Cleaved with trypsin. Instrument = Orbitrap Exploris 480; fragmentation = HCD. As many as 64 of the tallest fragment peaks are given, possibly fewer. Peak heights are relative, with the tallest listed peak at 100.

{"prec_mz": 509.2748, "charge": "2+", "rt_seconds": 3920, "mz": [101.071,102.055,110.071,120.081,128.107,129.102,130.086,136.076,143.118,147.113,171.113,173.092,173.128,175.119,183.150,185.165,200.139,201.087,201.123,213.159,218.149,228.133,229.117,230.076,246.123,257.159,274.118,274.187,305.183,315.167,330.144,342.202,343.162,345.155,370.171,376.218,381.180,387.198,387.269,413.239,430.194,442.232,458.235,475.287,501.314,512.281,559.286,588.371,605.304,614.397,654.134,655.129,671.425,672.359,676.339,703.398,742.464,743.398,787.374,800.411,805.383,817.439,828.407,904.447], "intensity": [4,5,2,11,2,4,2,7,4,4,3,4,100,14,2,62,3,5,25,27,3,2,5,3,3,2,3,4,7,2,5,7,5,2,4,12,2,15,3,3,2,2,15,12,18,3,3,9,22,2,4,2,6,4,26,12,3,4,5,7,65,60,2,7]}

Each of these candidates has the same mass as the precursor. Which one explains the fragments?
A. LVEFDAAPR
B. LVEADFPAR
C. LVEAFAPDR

C.

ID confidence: secure
Labelled peaks:
y1 +R	175.119
y3 +PD	387.198
y4 +A	458.235
y5 +F	605.304
y6 +A	676.339
y7 +E	805.383
y8 +V	904.447
b2 +LV	213.159
b3 +E	342.202
b4 +A	413.239
y3-NH3	370.171
y7-H2O	787.374
a2	185.165
internal EA-CO	173.092
internal EA	201.087
internal VE	229.117
immonium E	102.055
immonium F	120.081
Further peaks fit a co-eluting peptide: SINDLVASAK/2 at m/z 509.28, with y1 147.113, b2 201.123, y2 218.149, y3 305.183, b3 315.167, y4 376.218, b4 430.194, y5 475.287, y6 588.371, y7 703.398, b8 800.411, y8 817.439